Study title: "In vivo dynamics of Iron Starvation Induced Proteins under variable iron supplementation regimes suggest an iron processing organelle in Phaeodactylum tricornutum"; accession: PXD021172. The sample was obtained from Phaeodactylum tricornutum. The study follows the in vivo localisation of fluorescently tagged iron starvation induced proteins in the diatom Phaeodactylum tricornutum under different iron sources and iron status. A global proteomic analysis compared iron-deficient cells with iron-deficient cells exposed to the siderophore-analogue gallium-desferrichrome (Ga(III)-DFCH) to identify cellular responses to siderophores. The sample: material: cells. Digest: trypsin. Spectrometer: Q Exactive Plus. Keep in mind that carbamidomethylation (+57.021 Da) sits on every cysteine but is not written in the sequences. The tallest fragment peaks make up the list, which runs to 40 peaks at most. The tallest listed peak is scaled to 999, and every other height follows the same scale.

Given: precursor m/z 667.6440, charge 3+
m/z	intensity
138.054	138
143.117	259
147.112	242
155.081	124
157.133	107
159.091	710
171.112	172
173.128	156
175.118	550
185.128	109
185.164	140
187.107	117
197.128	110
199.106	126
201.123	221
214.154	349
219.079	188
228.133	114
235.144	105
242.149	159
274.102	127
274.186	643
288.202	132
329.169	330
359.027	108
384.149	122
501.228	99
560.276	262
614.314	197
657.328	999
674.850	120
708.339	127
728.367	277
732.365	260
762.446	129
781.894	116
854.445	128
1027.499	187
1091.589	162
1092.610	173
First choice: AM[Oxidation]YIGGVYDTWAPGGGDVR - 90%
Chemical formula: C89H129N23O28S; Monoisotopic mass: 1999.9098 Da; Precursor mass error: +0.2 ppm; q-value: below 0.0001; Protein match: Photosystem II CP43 reaction center protein (psbC, A0A6B9XQU0); Position in protein: 177-195; Organism: Phaeodactylum tricornutum; Stretches of unproven order: A1-M2, Y3-V7, Y8-W11, G14-D17
Annotated peaks: 143.117 internal-IG-CO | 155.081 b2-CH4SO | 159.091 W immonium | 171.112 internal-IG | 175.118 y1 | 219.079 b2 | 228.133 internal-IGG | 274.186 y2 | 329.169 y7^2+ | 384.149 internal-PGGGD | 560.276 y6 | 657.328 y7 | 708.339 b7 | 728.367 y8